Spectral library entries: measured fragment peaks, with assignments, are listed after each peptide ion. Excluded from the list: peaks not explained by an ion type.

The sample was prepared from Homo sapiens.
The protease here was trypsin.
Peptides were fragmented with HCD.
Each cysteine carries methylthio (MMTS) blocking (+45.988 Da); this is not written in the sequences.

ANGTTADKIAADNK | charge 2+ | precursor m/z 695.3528
<129.1018, 1.000> [y1-H2O]
<130.0855, 0.052> [y1-NH3]
<147.1125, 0.151> [y1]
<169.0598, 0.054> [b2-NH3]
<186.0865, 0.152> [b2]
<243.1079, 0.099> [b3]
<243.1442, 0.057> [y2-H2O]
<244.1281, 0.125> [y2-NH3]
<261.1550, 0.256> [y2]
<326.1440, 0.065> [b4-H2O]
<376.1821, 0.063> [y3]
<427.1938, 0.049> [b5-H2O]
<447.2198, 0.090> [y4]
<518.2527, 0.145> [y5]
<523.7766, 0.081> [y10++]
<574.3004, 0.067> [y11++]
<602.8107, 0.129> [y12++]
<614.3143, 0.062> [y6-NH3]
<631.3400, 0.130> [y6]
<659.8331, 0.064> [y13++]
<686.3439, 0.112> [precursor-H2O++]
<686.8388, 0.113> [precursor-NH3++]
<759.4435, 0.092> [y7]
<857.4412, 0.052> [y8-NH3]
<872.4431, 0.073> [b9]
<874.4588, 0.282> [y8]
<945.4987, 0.220> [y9]
<1046.5485, 0.232> [y10]
<1129.5712, 0.088> [y11-H2O]
<1204.6050, 0.103> [y12]
Confidence: firm

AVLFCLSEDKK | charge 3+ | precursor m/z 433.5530
<120.0804, 0.205> [Imm-F]
<129.1020, 0.138> [y1-H2O]
<130.0860, 0.027> [y1-NH3]
<143.1176, 1.000> [a2]
<147.1125, 0.051> [y1]
<171.1125, 0.300> [b2]
<185.1644, 0.093> [internal VL-CO]
<213.1594, 0.049> [internal VL]
<233.1643, 0.543> [internal LF-CO]
<235.0927, 0.095> [internal CL-CO]
<244.1286, 0.091> [internal DK]
<261.1591, 0.251> [internal LF]
<263.0876, 0.043> [internal CL]
<269.0771, 0.159> [internal FC-CO]
<275.2071, 0.229> [y2]
<284.1964, 0.053> [b3]
<297.0720, 0.095> [internal FC]
<332.1081, 0.061> [internal SED]
<390.2338, 0.091> [y3]
<410.1556, 0.091> [internal LFC]
<445.1913, 0.027> [internal LSED]
<460.2031, 0.027> [internal SEDK]
<508.2313, 0.118> [y8++]
<519.2758, 0.069> [y4]
<564.7739, 0.061> [y9++]
<606.3078, 0.339> [y5]
<719.3918, 0.248> [y6]
<850.3772, 0.035> [y7-H2O]
<868.3885, 0.633> [y7]
<1015.4573, 0.244> [y8]
Confidence: firm